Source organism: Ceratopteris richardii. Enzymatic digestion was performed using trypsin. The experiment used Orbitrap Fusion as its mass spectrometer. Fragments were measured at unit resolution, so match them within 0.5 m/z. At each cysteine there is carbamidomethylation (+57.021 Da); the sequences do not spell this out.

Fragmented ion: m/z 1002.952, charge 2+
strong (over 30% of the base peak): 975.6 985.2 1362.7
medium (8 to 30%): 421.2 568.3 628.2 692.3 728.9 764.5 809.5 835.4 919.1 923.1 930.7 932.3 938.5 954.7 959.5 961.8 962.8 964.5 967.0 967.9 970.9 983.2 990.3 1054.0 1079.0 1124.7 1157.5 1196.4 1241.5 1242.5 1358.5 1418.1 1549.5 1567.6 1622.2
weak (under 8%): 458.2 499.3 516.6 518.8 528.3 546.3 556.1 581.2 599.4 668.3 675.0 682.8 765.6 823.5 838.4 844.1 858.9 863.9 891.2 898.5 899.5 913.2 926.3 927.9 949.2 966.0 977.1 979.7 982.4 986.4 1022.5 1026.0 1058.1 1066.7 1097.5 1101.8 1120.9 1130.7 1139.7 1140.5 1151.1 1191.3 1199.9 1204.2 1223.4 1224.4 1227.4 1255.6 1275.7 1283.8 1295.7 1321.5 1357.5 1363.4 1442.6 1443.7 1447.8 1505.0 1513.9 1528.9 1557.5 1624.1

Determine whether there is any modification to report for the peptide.
Yes, record oxidation on M6 and oxidation on M11.

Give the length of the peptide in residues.
It contains 17 residues.

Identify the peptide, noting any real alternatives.
1. EGNFDM(ox)VGNNM(ox)PVFFVR (confidence 99%)

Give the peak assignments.
421.2 y3
546.3 b5-NH3
568.3 y4
692.3 b6-H2O
764.5 y6
765.6 y6 M+1
809.5 b7
838.4 a8
938.5 y16++
1139.7 y9
1140.5 y9 M+1
1196.4 y10
1223.4 b11-H2O
1241.5 b11
1242.5 b11 M+1
1295.7 y11
1321.5 b12-NH3
1442.6 y12
1567.6 b14-NH3

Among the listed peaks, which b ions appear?
b7 and b11.